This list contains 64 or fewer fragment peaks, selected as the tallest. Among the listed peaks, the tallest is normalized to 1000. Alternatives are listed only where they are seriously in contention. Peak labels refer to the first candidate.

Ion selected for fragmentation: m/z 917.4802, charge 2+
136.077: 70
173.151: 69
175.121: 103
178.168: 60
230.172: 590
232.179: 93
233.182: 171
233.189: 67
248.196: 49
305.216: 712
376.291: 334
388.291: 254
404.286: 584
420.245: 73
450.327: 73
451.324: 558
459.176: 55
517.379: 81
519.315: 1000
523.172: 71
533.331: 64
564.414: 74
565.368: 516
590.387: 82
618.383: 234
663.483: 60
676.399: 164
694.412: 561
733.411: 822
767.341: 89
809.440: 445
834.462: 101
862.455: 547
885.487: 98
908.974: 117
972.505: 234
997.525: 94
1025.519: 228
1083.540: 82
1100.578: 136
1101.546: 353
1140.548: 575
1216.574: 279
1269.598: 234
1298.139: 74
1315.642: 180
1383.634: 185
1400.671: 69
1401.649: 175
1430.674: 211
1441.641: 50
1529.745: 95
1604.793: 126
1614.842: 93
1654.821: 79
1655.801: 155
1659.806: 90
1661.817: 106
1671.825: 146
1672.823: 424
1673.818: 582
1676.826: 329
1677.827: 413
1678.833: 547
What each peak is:
y1: 451.324
y2: 565.368
y3: 694.412
y4: 809.440
y5: 972.505
y6: 1101.546
y7: 1216.574
y8: 1315.642
y9: 1430.674
b1: 404.286
b2: 519.315
b3: 618.383
b4: 733.411
b5: 862.455
b6: 1025.519
b7: 1140.548
b8: 1269.598
b9: 1383.634
y3-H2O: 676.399
y6-H2O: 1083.540
a1: 376.291
a3: 590.387
a5: 834.462
a6: 997.525
precursor-NH3++: 908.974
DVDE internal: 459.176
DEYD internal: 523.172
imm(Y): 136.077
tag ion: 305.216
Best hit: (tmtpro)-VDVDEYDENK(tmtpro)
Chance of being right: 99%
Chemical formula: C67[13C]14H126N14[15N]4O29
Monoisotopic mass: 1832.9289 Da
Intensity explained: 63%
Protein's organism: Mus musculus
Order taken from the database: none

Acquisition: Sample from Mus musculus. The sample: run type: fraction series; material: neocortex; fraction: basic pH fraction 30. Proteins were proteolysed with trypsin. The instrument in this experiment was Orbitrap Exploris 480; ions were fragmented by HCD.